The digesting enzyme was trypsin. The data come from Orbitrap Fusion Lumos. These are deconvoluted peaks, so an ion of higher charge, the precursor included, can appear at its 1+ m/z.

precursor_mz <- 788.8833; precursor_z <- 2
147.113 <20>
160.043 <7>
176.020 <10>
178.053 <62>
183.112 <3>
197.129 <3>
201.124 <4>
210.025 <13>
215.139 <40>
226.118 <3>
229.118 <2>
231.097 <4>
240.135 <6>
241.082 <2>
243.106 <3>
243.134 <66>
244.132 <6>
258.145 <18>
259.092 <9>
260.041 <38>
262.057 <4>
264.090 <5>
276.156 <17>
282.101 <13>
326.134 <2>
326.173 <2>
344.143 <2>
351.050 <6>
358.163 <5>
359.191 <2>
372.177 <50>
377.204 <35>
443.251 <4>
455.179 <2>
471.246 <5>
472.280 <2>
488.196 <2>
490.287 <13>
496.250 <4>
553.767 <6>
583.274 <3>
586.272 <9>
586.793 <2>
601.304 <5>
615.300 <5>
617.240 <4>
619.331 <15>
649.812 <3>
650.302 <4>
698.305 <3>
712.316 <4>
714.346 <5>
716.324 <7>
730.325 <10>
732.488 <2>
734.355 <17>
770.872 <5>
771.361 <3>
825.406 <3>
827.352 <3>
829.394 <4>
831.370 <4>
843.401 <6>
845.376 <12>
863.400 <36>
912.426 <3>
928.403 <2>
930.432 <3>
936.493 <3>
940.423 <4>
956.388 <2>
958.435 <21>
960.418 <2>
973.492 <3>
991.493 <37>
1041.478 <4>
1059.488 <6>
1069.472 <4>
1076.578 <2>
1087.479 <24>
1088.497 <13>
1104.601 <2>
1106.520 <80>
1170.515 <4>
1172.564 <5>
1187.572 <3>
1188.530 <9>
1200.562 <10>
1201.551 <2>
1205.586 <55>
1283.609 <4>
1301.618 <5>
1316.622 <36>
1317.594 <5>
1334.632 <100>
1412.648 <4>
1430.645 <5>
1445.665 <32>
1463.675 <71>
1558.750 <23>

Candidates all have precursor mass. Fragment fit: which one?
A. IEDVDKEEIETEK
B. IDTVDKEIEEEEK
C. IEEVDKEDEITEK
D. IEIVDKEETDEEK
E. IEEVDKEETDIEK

Answer: C
Series b and y, matched ions: 13 for A, 8 for B, 24 for C, 9 for D and 19 for E.

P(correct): 99%
Explained peaks: 1334.632 [y11+] | 1106.520 [y9+] | 1463.675 [y12+] | 243.134 [b2+] | 1205.586 [y10+] | 372.177 [b3+] | 215.139 [a2+] | 991.493 [y8+] | 863.400 [y7+] | 1316.622 [y11-H2O+] | 377.204 [y3+] | 1445.665 [y12-H2O+] | 1087.479 [b9+] | 958.435 [b8+] | 147.113 [y1+] | 258.145 [y2-H2O+] | 734.355 [y6+] | 276.156 [y2+] | 619.331 [y5+] | 490.287 [y4+] | 1200.562 [b10+] | 586.272 [b5+] | 259.092 [int. EE] | 553.767 [y9++] | 1059.488 [a9+] | 843.401 [b7+] | 471.246 [b4+] | 1430.645 [b12+] | 1301.618 [b11+] | 358.163 [int. EEV] | 1317.594 [y11-NH3+] | 1172.564 [a10+] | 231.097 [int. TE] | 940.423 [b8-H2O+] | 496.250 [y8++] | 443.251 [a4+] | 201.124 [int. EV-CO] | 1412.648 [b12-H2O+] | 1069.472 [b9-H2O+] | 1283.609 [b11-H2O+] | 1187.572 [y10-H2O+] | 973.492 [y8-H2O+] | 825.406 [b7-H2O+] | 472.280 [y4-H2O+] | 229.118 [int. EV] | 326.134 [int. EVD-H2O] | 344.143 [int. EVD] | 241.082 [int. EE-H2O] | 488.196 [int. DKED] | 359.191 [y3-H2O+]